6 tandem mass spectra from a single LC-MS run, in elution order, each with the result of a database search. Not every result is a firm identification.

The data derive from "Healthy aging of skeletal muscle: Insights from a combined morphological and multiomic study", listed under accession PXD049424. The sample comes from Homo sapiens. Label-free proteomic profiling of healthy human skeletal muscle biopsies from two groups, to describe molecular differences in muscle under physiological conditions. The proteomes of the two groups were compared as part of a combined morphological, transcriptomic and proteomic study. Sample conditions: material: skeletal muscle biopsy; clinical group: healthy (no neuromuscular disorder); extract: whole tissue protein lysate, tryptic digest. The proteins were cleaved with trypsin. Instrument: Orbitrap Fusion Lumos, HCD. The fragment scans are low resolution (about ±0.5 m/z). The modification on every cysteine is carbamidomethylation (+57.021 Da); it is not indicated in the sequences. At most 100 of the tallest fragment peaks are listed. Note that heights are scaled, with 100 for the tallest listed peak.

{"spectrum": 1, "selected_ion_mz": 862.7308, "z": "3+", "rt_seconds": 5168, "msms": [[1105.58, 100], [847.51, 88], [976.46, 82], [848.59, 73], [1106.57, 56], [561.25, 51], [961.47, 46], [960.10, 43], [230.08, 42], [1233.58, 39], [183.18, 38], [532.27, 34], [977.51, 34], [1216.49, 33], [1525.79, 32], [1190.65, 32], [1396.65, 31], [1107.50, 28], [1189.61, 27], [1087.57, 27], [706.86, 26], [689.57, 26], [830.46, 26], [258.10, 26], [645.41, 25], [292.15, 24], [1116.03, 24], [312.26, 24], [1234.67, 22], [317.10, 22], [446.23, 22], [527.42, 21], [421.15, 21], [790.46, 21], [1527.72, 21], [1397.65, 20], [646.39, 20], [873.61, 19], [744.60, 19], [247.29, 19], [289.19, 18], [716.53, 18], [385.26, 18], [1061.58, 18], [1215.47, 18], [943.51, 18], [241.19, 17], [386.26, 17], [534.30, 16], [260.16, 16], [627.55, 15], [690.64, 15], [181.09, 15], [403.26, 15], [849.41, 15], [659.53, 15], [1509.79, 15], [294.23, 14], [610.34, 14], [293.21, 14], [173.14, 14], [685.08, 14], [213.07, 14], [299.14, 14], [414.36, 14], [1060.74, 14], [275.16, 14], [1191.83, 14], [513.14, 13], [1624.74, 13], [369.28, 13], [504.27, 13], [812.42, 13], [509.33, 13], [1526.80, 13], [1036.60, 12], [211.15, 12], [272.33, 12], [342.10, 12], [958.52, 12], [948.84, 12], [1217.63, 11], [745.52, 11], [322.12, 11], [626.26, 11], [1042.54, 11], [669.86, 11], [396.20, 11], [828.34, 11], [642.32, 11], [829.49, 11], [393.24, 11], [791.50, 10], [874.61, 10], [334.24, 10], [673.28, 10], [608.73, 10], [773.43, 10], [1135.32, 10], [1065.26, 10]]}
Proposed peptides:
1. DGGSPITGYLVEYQEEGTQDWIK at M+1 - favoured
2. DGGSPITGYLVEYQ(deam)EEGTQDWIK - outside chance
Protein's organism: Homo sapiens
Assigned peaks, assuming the first: 173.14 b2, 230.08 b3, 260.16 y2, 299.14 b4-18, 317.10 b4, 396.20 b5-18, 446.23 y3, 561.25 y4, 610.34 b7-18, 773.43 y6-17, 790.46 y6, 791.50 y6 13C, 830.46 y7-17 or b9-18, 847.51 y7, 943.51 b10-18, 958.52 y8-18, 961.47 b10, 976.46 y8, 977.51 y8 13C, 1042.54 b11-18, 1061.58 b20-18^2, 1087.57 y9-18, 1105.58 y9, 1106.57 y9 13C, 1135.32 y19^2, 1189.61 b12, 1233.58 y10, 1234.67 y10 13C, 1396.65 y11, 1397.65 y11 13C, 1525.79 y12, 1526.80 y12 13C, 1624.74 y13

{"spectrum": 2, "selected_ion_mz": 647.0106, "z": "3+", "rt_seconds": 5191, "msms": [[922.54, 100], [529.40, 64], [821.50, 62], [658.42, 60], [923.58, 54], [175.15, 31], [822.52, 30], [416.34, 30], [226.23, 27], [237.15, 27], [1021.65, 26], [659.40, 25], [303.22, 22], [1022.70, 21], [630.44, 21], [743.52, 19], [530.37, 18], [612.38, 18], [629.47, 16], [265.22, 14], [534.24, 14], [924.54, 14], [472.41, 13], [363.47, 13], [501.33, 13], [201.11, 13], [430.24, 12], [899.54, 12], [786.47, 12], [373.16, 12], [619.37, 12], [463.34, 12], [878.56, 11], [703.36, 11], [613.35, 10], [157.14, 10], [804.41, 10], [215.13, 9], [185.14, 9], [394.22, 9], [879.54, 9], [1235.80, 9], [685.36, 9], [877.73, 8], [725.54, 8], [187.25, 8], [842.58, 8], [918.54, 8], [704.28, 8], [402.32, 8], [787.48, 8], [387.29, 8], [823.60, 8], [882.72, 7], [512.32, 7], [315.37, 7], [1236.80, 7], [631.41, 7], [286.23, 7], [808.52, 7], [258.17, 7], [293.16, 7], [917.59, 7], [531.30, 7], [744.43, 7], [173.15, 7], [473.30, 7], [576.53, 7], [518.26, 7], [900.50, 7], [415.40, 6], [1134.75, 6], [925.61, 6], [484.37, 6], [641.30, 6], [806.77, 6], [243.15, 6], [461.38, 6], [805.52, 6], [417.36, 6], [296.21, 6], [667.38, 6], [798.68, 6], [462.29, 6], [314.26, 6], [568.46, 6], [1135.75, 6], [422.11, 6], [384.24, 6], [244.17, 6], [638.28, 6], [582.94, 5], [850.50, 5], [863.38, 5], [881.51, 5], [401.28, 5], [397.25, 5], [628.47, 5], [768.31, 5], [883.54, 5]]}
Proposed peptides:
1. SSPQ(deam)FGVTLVTYELLQR - probable
Protein's organism: Homo sapiens | Order not shown by the fragments: S1-Q4, F5-V7, Q16-R17
Assigned peaks: 157.14 b2-18 or y1-18, 175.15 y1 or b2, 265.22 y4^2, 286.23 y2-17, 303.22 y2, 384.24 b4-17, 394.22 b8-18^2, 401.28 b4, 416.34 y3, 417.36 y3 13C, 512.32 y4-17, 529.40 y4, 530.37 y4 13C, 658.42 y5, 659.40 y5 13C, 821.50 y6, 822.52 y6 13C, 918.54 b9, 922.54 y7, 923.58 y7 13C, 1021.65 y8, 1022.70 y8 13C, 1134.75 y9, 1135.75 y9 13C, 1235.80 y10, 1236.80 y10 13C

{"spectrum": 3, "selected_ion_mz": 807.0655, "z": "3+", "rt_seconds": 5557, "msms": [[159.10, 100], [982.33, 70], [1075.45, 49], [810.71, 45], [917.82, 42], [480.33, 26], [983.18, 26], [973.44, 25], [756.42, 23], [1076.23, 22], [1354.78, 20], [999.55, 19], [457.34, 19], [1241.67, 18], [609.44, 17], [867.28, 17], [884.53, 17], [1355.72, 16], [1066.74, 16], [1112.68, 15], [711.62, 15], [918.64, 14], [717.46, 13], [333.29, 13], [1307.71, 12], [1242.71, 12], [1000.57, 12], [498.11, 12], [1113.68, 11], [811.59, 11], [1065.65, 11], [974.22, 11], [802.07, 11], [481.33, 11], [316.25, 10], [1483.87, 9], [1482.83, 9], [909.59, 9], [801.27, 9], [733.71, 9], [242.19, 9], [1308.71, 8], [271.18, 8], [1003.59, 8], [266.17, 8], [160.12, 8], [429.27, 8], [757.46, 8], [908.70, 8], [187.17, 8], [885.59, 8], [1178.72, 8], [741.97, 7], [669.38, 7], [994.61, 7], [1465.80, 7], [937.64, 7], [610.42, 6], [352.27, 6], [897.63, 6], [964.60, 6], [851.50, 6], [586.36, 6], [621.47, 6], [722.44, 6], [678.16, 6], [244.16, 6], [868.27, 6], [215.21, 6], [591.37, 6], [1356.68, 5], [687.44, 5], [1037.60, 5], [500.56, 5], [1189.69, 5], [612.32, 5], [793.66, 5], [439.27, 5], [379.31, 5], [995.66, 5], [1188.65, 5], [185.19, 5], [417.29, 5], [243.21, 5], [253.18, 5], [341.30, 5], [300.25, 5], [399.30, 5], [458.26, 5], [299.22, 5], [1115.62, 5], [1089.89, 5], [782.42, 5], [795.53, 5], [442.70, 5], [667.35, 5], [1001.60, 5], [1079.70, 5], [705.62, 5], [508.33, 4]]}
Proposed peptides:
1. (fo)-ELWETLHQLEIDKFEFGEK - favoured
Assigned peaks: 159.10 imm. W, 253.18 b2-18, 271.18 b2, 316.25 y3-17, 333.29 y3, 429.27 a3, 439.27 b3-18, 457.34 b3, 458.26 b3 13C, 480.33 y4, 481.33 y4 13C, 586.36 b4, 591.37 y5-18, 609.44 y5, 610.42 y5 13C, 621.47 y10^2, 678.16 y11^2, 687.44 b5, 717.46 y17^3, 741.97 y12^2, 756.42 y6, 757.46 y6 13C, 782.42 b6-18, 801.27 precursor-18^3, 810.71 y13^2, 867.28 y14^2, 884.53 y7, 885.59 y7 13C, 917.82 y15^2, 937.64 b7, 982.33 y16^2, 999.55 y8, 1000.57 y8 13C, 1037.60 a8, 1065.65 b8, 1075.45 y17^2, 1112.68 y9, 1113.68 y9 13C, 1178.72 b9, 1241.67 y10, 1242.71 y10 13C, 1307.71 b10, 1308.71 b10 13C, 1354.78 y11, 1355.72 y11 13C, 1465.80 y12-17, 1482.83 y12, 1483.87 y12 13C

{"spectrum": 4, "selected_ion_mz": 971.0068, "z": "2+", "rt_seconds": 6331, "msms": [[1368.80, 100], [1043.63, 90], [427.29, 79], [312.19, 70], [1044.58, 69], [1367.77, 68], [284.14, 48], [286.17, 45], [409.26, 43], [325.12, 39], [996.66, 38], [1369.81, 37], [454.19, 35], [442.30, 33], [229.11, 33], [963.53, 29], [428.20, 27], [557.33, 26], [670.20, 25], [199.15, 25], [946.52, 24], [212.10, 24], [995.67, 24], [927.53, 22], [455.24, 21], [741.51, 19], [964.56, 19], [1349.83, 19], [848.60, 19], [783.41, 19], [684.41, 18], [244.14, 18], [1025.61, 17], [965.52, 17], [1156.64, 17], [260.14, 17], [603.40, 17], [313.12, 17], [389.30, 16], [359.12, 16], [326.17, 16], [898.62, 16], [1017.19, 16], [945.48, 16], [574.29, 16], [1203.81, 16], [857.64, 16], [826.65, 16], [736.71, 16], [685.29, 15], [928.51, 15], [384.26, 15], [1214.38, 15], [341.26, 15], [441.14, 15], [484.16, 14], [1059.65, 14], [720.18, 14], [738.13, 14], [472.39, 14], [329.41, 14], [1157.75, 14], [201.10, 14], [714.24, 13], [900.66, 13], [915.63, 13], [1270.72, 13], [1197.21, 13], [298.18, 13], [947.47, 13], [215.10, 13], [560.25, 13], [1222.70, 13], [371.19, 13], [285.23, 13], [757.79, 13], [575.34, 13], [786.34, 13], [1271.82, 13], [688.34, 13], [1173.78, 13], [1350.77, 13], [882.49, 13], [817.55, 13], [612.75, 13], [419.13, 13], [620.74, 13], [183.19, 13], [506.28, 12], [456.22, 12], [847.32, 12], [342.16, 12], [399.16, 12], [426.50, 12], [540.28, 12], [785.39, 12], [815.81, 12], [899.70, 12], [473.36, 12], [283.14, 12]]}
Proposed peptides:
1. (fo)-LGLDFPNLPYLIDGTHK - probable
Protein's organism: Homo sapiens | Order not shown by the fragments: G14-K17
Assigned peaks: 199.15 b2, 284.14 y2 or a3, 312.19 b3, 409.26 b4-18, 427.29 b4, 428.20 b4 13C, 442.30 y4, 540.28 y5-17, 557.33 y5, 574.29 b5, 684.41 y12^2, 783.41 y7, 785.39 b7, 900.66 y16^2, 946.52 y8, 947.47 y8 13C, 1025.61 y9-18, 1043.63 y9, 1044.58 y9 13C, 1156.64 y10, 1157.75 y10 13C, 1270.72 y11, 1271.82 y11 13C, 1367.77 y12

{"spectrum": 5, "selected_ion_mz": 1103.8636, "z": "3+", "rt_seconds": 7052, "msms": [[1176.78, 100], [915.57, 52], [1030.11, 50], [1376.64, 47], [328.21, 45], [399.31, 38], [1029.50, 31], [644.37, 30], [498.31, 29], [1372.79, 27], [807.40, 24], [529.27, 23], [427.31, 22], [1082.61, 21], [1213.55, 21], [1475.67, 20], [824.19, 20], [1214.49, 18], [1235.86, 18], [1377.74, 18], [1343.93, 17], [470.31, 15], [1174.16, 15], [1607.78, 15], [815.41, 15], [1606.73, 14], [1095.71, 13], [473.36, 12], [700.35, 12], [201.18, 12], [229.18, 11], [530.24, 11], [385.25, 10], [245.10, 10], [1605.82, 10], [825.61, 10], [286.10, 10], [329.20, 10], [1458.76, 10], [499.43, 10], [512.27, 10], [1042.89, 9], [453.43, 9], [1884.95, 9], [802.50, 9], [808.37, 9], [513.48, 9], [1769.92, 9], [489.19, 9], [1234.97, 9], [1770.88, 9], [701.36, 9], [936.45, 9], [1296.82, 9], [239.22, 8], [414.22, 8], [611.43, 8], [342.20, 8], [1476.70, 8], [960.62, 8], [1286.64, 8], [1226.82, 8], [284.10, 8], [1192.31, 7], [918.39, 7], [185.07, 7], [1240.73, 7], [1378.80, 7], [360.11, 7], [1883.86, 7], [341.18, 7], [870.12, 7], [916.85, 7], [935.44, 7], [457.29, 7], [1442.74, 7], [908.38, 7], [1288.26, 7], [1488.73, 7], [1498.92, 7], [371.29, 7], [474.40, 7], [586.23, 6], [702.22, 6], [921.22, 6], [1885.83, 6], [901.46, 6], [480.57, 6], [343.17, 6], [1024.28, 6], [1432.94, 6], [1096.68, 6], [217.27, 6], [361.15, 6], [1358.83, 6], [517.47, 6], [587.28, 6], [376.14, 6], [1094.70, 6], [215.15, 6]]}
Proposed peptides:
1. VDIVAINDPFIDLNYMVYMFQYDSTHGK at M+1 - probable
Protein's organism: Homo sapiens | Order not shown by the fragments: V1-D2, N7-D8, P9-L13, S24-T25, H26-K28
Assigned peaks: 215.15 b2, 328.21 b3, 341.18 y3, 399.31 a4, 427.31 b4, 470.31 a5, 498.31 b5, 499.43 b5 13C, 512.27 y5-17, 529.27 y5, 530.24 y5 13C, 611.43 b6, 644.37 y6, 807.40 y7, 808.37 y7 13C, 908.38 b16-18^2, 918.39 y8-17, 935.44 y8, 1082.61 y9, 1213.55 y10, 1214.49 y10 13C, 1234.97 y20^2, 1376.64 y11, 1377.74 y11 13C, 1475.67 y12, 1476.70 y12 13C, 1606.73 y13, 1607.78 y13 13C, 1769.92 y14, 1770.88 y14 13C, 1883.86 y15, 1884.95 y15 13C

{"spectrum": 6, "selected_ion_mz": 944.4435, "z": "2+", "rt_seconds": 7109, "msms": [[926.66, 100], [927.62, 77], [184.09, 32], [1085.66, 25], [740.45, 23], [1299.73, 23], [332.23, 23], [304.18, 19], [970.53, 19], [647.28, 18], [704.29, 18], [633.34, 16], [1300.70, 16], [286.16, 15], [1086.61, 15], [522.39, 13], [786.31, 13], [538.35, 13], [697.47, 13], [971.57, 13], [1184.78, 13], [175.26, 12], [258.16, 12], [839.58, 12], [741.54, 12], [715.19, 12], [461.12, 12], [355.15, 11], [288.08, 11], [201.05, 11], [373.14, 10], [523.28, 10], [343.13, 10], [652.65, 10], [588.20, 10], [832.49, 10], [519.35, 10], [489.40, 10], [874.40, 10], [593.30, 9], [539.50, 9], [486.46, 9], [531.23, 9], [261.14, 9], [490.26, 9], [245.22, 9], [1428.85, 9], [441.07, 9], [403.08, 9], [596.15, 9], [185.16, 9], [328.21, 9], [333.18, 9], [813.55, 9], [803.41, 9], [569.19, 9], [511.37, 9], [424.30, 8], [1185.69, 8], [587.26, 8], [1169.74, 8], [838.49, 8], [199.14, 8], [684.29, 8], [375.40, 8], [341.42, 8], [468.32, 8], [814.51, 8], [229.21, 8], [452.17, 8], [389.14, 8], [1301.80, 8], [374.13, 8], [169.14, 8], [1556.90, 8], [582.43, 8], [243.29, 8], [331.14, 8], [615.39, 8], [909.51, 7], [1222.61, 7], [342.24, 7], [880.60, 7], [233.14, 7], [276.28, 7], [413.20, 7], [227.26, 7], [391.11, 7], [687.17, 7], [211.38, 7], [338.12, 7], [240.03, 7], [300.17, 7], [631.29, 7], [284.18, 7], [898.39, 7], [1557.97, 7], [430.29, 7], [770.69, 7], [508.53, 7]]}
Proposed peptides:
1. (fo)-FGVEQDVDMVFASFIR - favoured
Assigned peaks: 175.26 y1, 233.14 b2, 304.18 a3, 332.23 b3, 522.39 y4, 593.30 y5 or y10^2, 704.29 b6, 740.45 y6, 741.54 y6 13C, 803.41 b7, 839.58 y7, 970.53 y8, 971.57 y8 13C, 1085.66 y9, 1086.61 y9 13C, 1184.78 y10, 1185.69 y10 13C, 1299.73 y11, 1300.70 y11 13C, 1556.90 y13, 1557.97 y13 13C